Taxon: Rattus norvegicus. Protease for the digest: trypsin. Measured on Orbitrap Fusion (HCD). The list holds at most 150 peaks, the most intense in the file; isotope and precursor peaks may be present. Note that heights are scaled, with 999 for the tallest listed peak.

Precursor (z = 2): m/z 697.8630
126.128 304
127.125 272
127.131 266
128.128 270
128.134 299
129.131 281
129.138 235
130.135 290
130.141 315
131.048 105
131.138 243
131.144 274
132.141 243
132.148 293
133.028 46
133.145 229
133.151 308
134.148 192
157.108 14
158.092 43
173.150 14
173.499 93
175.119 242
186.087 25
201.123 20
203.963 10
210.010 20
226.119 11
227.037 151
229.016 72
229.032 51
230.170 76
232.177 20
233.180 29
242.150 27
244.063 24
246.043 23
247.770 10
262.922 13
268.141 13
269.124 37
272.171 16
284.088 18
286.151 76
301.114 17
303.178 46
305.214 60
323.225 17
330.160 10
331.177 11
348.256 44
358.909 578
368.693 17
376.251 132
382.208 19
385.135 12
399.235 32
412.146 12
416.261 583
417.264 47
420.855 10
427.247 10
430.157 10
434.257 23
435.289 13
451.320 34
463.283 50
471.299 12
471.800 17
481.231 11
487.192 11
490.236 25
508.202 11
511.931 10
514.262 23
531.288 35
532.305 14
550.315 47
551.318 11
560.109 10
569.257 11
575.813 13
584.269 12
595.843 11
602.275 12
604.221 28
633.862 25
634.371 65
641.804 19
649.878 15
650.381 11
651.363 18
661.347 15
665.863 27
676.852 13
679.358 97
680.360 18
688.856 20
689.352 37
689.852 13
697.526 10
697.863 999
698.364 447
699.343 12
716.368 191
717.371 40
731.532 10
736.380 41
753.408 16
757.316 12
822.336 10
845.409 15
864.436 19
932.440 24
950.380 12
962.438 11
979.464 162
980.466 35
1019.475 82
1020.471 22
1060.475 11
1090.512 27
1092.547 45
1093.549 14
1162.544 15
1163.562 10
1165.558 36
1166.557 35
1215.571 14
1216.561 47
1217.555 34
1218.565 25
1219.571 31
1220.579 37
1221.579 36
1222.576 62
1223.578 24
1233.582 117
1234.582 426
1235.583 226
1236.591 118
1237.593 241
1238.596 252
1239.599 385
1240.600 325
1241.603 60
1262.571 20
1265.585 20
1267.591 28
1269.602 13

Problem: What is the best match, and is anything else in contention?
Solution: {"[+304.2071]-ASSEGQDLQR": "high"}

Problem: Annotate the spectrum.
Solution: 126.128 -> tag reporter | 127.125 -> tag reporter | 127.131 -> tag reporter | 128.128 -> tag reporter | 128.134 -> tag reporter | 129.131 -> tag reporter | 129.138 -> tag reporter | 130.135 -> tag reporter | 130.141 -> tag reporter | 131.138 -> tag reporter | 131.144 -> tag reporter | 132.141 -> tag reporter | 132.148 -> tag reporter | 133.145 -> tag reporter | 133.151 -> tag reporter | 134.148 -> tag reporter | 157.108 -> y1-H2O | 158.092 -> y1-NH3 | 175.119 -> y1 | 286.151 -> y2-NH3 | 301.114 -> int. GQD | 303.178 -> y2 | 305.214 -> intact tag | 348.256 -> a1 | 376.251 -> b1 | 399.235 -> y3-NH3 | 416.261 -> y3 | 417.264 -> y3 isotope | 430.157 -> int. EGQD | 435.289 -> a2 | 463.283 -> b2 | 514.262 -> y4-NH3 | 531.288 -> y4 | 532.305 -> b3-H2O | 550.315 -> b3 | 551.318 -> b3 isotope | 651.363 -> a4 | 661.347 -> b4-H2O | 679.358 -> b4 | 680.360 -> b4 isotope | 688.856 -> precursor-H2O 2+ | 689.352 -> precursor-NH3 2+ | 689.852 -> precursor-NH3 2+ isotope | 697.863 -> precursor 2+ | 698.364 -> precursor 2+ isotope | 716.368 -> y6 | 717.371 -> y6 isotope | 736.380 -> b5 | 845.409 -> y7 | 864.436 -> b6 | 932.440 -> y8 | 962.438 -> b7-NH3 | 979.464 -> b7 | 980.466 -> b7 isotope | 1019.475 -> y9 | 1020.471 -> y9 isotope | 1092.547 -> b8 | 1093.549 -> b8 isotope